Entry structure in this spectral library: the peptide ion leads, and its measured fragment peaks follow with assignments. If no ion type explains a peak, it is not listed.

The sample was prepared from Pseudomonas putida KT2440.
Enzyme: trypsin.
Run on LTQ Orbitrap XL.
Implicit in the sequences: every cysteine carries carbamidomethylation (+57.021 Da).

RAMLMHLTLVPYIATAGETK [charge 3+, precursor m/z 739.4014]
m/z 261.122, Int. 33 = internal-PY
m/z 370.687, Int. 410 = b6^2+
m/z 427.230, Int. 234 = b7^2+
m/z 468.748, Int. 862 = b8-H2O^2+
m/z 477.752, Int. 749 = b8^2+
m/z 525.288, Int. 499 = b9-H2O^2+
m/z 534.294, Int. 329 = b9^2+
m/z 583.832, Int. 73 = b10^2+
m/z 603.308, Int. 188 = b5
m/z 606.307, Int. 32 = y6
m/z 677.340, Int. 130 = y7
m/z 790.422, Int. 73 = y8
m/z 872.953, Int. 168 = y16^2+
m/z 1050.542, Int. 999 = y10
m/z 1149.617, Int. 32 = y11
m/z 1166.657, Int. 126 = b10
ID confidence: confident

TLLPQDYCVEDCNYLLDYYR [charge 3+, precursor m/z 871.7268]
m/z 187.144, Int. 541 = a2
m/z 215.139, Int. 767 = b2
m/z 226.119, Int. 85 = internal-PQ
m/z 328.224, Int. 88 = b3
m/z 338.183, Int. 121 = y2
m/z 341.146, Int. 325 = internal-PQD
m/z 501.245, Int. 446 = y3
m/z 504.206, Int. 74 = internal-PQDY
m/z 616.273, Int. 698 = y4
m/z 729.356, Int. 999 = y5
m/z 763.303, Int. 35 = internal-PQDYCV
m/z 842.439, Int. 820 = y6
m/z 1005.505, Int. 297 = y7
m/z 1119.534, Int. 140 = y8
m/z 1279.586, Int. 70 = y9
m/z 1394.611, Int. 201 = y10
m/z 1523.646, Int. 125 = y11
ID confidence: confident

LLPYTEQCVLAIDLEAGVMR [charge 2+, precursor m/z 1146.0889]
m/z 233.127, Int. 229 = internal-PY-CO
m/z 261.124, Int. 139 = internal-PY
m/z 362.169, Int. 140 = internal-PYT
m/z 491.209, Int. 59 = internal-PYTE
m/z 533.282, Int. 128 = y5
m/z 775.412, Int. 221 = y7
m/z 890.441, Int. 660 = y8
m/z 1003.521, Int. 447 = y9
m/z 1033.004, Int. 808 = y18^2+
m/z 1074.558, Int. 896 = y10
m/z 1187.640, Int. 999 = y11
m/z 1286.711, Int. 293 = y12
m/z 1446.738, Int. 572 = y13
m/z 1574.796, Int. 314 = y14
m/z 1703.844, Int. 219 = y15
m/z 1804.889, Int. 403 = y16
ID confidence: confident

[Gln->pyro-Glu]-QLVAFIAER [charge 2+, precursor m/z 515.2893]
m/z 72.081, Int. 409 = V immonium
m/z 86.097, Int. 999 = L/I immonium
m/z 120.081, Int. 148 = F immonium
m/z 157.134, Int. 132 = internal-IA-CO
m/z 175.118, Int. 210 = y1
m/z 185.128, Int. 22 = internal-IA
m/z 324.191, Int. 101 = b3
m/z 375.195, Int. 68 = y3
m/z 488.281, Int. 97 = y4
m/z 635.346, Int. 85 = y5
m/z 706.385, Int. 50 = y6
ID confidence: confident